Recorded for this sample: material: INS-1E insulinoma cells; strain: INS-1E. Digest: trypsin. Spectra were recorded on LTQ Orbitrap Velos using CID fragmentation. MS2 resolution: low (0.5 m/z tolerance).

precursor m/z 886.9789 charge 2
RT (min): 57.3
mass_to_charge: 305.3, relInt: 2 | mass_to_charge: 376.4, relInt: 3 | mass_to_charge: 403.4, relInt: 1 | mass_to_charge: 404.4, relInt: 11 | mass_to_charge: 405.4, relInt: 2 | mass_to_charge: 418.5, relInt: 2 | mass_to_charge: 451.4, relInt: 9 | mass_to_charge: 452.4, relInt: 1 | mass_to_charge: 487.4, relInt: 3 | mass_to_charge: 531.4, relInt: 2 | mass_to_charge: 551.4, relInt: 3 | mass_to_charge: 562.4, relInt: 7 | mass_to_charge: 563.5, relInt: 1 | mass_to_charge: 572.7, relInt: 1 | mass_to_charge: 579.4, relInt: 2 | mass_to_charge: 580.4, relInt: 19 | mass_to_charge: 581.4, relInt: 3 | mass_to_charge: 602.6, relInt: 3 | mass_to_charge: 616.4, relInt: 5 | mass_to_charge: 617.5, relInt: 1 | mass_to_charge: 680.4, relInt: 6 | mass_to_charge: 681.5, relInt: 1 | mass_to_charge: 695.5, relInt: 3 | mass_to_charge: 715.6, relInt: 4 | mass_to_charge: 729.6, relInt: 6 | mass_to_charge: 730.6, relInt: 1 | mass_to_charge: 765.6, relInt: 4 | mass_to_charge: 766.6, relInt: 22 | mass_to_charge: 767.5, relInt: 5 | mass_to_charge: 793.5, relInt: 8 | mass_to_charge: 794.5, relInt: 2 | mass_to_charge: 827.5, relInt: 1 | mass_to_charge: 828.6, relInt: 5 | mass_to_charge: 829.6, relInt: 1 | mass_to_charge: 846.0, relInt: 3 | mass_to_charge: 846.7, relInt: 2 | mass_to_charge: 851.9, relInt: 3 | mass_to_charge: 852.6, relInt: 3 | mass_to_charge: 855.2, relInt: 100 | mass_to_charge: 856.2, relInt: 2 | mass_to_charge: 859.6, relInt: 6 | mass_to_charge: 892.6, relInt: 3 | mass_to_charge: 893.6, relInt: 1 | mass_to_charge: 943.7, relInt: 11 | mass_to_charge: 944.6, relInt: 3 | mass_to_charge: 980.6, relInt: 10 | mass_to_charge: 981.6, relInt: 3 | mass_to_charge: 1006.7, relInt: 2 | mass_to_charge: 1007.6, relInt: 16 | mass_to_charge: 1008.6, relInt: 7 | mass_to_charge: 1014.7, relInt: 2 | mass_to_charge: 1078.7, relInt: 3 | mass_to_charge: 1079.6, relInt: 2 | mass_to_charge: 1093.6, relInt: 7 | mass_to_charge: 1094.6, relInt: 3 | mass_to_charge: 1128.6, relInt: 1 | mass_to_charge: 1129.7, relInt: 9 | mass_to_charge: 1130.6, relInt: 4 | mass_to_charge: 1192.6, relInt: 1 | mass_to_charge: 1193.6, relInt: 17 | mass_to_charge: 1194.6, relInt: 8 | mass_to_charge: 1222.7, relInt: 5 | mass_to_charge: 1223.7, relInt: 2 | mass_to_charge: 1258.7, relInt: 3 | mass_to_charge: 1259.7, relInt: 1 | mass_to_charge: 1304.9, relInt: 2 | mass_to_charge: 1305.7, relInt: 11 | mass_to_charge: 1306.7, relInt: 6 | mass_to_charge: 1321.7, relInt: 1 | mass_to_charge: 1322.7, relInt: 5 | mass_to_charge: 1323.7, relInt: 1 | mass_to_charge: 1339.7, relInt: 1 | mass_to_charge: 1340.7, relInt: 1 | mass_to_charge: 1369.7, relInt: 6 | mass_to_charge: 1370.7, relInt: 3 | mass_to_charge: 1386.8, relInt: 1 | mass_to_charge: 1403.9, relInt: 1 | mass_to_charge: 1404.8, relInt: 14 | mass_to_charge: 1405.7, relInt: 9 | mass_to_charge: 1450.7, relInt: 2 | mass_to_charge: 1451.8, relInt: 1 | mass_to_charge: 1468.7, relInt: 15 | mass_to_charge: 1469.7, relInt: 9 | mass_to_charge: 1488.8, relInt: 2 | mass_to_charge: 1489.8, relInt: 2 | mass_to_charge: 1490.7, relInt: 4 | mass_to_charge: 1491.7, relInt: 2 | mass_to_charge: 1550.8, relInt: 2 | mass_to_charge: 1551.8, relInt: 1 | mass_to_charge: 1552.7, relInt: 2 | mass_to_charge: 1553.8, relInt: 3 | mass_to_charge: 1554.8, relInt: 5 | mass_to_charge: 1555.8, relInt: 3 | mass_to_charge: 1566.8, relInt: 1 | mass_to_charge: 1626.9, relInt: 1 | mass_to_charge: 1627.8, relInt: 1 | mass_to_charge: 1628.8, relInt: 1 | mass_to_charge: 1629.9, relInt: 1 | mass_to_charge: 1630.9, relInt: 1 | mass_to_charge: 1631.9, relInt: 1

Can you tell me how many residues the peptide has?
10 residues long.

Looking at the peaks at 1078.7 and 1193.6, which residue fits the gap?
The gap equals 114.9 and corresponds to aspartate (D), which has a residue mass of 115.0.

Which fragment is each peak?
y1 +K[iTRAQ8plex] (451.4); y2 +E (580.4); y3 +D (695.5); y4 +A (766.6); y6 +VD (980.6); y7 +I (1093.6); y8 +E (1222.7); y9 +M[Oxidation] (1369.7); b1 +[iTRAQ8plex]-V (404.4); b2 +M[Oxidation] (551.4); b3 +E (680.4); b4 +I (793.5); b5 +V (892.6); b6 +D (1007.6); b7 +A (1078.7); b8 +D (1193.6); b9 +E (1322.7); y2-H2O (562.4); b9-NH3 (1305.7); a1 (376.4); a4 (765.6); b1+i (405.4); y1+i (452.4); y2+i (581.4); b3+i (681.5); y4+i (767.5); b4+i (794.5); b5+i (893.6); y6+i (981.6); b6+i (1008.6); b7+i (1079.6); y7+i (1094.6); b8+i (1194.6); y8+i (1223.7); b9-NH3+i (1306.7); b9+i (1323.7); y9+i (1370.7)

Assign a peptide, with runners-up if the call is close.
[iTRAQ8plex]-VM[Oxidation]EIVDADEK[iTRAQ8plex]
Conf.: 0.99
Other possibilities: none in contention

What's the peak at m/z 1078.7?
For m/z 1078.7, the assignment is b7: the first 7 residues (VMEIVDA), charge 1+.